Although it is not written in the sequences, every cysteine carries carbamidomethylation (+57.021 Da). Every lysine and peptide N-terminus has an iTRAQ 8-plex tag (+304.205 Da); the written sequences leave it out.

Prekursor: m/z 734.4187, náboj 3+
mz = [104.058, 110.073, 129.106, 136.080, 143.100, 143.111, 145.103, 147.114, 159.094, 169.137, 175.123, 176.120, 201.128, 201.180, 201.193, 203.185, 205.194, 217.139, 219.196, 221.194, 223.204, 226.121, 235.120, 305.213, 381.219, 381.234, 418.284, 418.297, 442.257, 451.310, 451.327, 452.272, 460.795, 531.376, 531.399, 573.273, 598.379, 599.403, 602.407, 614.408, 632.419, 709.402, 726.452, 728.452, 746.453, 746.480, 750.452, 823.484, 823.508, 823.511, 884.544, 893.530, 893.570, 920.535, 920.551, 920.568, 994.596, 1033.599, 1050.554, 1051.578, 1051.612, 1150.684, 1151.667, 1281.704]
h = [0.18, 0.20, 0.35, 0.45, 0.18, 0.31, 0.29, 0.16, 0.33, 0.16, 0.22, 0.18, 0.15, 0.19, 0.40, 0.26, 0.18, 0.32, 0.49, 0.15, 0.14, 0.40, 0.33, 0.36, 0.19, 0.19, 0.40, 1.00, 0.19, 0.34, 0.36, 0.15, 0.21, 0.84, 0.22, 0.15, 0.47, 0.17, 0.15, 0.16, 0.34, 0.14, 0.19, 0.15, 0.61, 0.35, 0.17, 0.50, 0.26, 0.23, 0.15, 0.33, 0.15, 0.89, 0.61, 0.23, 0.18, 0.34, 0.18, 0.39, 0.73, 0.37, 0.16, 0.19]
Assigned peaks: 451.310 -> y1+ +K | 598.379 -> y2+ +F | 726.452 -> y3+ +Q | 823.508 -> y4+ +P | 920.551 -> y5+ +P | 1051.578 -> y6+ +M | 418.297 -> b1+ +I | 531.376 -> b2+ +L | 632.419 -> b3+ +T | 746.480 -> b4+ +N | 893.530 -> b5+ +F | 994.596 -> b6+ +T | 1051.612 -> b7+ +G | 1150.684 -> b8+ +V | 1281.704 -> b9+ +M | 452.272 -> y5-NH3++ | 614.408 -> b3-H2O+ | 728.452 -> b4-H2O+ | 1033.599 -> b7-H2O+ | 305.213 -> cleaved tag
Proposed peptide: ILTNFTGVMPPQFK
Estimated probability: 0.99
Chemical formula: C89[13C]14H165N23[15N]2O25S
Theoretical neutral mass: 2200.2540 Da
Matched intensity: 40%
Organism: Felis catus
Neutral mass: 2200.234 Da
Residues the ladder does not order: none

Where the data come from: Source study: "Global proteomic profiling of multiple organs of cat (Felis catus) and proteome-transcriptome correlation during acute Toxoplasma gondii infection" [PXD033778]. The sample material stems from Felis catus. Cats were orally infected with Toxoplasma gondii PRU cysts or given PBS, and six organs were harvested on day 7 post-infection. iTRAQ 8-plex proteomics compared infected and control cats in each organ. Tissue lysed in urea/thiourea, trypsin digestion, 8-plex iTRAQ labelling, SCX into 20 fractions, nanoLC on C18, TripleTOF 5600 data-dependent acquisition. Sample details: time: 7 days post-infection. Enzyme: trypsin. Measured on TripleTOF 5600.